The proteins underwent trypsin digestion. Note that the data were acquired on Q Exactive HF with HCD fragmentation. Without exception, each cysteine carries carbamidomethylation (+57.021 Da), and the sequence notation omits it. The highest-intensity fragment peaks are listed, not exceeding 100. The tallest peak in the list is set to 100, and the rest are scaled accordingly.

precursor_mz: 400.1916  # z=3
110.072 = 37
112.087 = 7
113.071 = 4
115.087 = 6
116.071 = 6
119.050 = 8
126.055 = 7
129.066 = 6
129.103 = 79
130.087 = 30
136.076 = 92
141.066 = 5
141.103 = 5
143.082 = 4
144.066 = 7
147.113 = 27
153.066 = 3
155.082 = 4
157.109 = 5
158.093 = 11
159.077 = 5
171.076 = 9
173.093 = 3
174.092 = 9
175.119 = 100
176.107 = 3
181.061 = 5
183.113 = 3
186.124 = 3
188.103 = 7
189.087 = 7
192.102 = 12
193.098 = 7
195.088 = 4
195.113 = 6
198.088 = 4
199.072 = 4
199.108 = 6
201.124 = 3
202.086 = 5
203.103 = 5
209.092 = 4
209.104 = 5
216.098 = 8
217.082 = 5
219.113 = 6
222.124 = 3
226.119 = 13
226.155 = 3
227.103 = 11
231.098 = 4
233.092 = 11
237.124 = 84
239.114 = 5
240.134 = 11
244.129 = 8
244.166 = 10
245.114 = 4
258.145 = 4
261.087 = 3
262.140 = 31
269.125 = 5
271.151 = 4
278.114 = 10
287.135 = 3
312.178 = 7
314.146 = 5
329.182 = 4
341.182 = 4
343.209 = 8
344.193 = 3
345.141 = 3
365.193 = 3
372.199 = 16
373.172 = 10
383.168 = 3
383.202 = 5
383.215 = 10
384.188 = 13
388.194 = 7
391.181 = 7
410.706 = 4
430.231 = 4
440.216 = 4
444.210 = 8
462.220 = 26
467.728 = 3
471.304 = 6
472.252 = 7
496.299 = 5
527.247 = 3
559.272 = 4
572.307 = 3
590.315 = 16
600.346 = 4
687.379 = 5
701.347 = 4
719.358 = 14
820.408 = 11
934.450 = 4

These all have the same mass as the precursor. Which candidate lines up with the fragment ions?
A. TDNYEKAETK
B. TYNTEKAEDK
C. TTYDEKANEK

TYNTEKAEDK, candidate B. The counts of b and y ions that match are 2 for A, 10 for B and 2 for C.

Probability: 99%
Assigned peaks: 136.076 Imm-Y, 237.124 a2+, 129.103 y1-H2O+, 262.140 y2+, 130.087 y1-NH3+, 147.113 y1+, 462.220 y4+, 590.315 y5+, 719.358 y6+, 820.408 y7+, 373.172 y3-H2O+, 444.210 y4-H2O+, 244.129 y2-H2O+, 391.181 y3+, 701.347 y6-H2O+, 329.182 internal EKA, 410.706 y7++, 245.114 y2-NH3+, 934.450 y8+, 430.231 internal TEKA, 572.307 y5-H2O+, 467.728 y8++, 345.141 internal NTE